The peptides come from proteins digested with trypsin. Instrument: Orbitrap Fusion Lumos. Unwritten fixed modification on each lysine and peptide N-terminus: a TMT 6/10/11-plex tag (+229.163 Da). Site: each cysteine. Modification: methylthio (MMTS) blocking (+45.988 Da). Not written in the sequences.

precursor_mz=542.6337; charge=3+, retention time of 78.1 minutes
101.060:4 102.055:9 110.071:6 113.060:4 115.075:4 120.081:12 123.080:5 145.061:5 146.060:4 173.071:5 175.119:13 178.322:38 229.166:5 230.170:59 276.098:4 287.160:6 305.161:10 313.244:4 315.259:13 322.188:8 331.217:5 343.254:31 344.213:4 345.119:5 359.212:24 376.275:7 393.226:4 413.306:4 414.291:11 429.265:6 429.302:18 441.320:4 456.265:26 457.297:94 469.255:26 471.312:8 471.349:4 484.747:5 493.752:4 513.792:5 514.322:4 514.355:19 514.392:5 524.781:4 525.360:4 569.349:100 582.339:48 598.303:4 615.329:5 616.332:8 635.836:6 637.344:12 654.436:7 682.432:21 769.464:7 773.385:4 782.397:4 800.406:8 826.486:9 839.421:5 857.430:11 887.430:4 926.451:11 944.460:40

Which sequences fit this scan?
EPLISGW(diox)LFFR - fairly high

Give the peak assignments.
- 102.055: imm(E)
- 120.081: imm(F)
- 145.061: internal-SG
- 175.119: y1
- 230.170: whole tag
- 276.098: internal-GW(diox)
- 305.161: y2-NH3
- 322.188: y2
- 331.217: a1
- 359.212: b1
- 456.265: b2
- 469.255: y3
- 569.349: b3
- 582.339: y4
- 654.436: a4
- 682.432: b4
- 769.464: b5
- 800.406: y5
- 826.486: b6
- 857.430: y6
- 926.451: y7-H2O
- 944.460: y7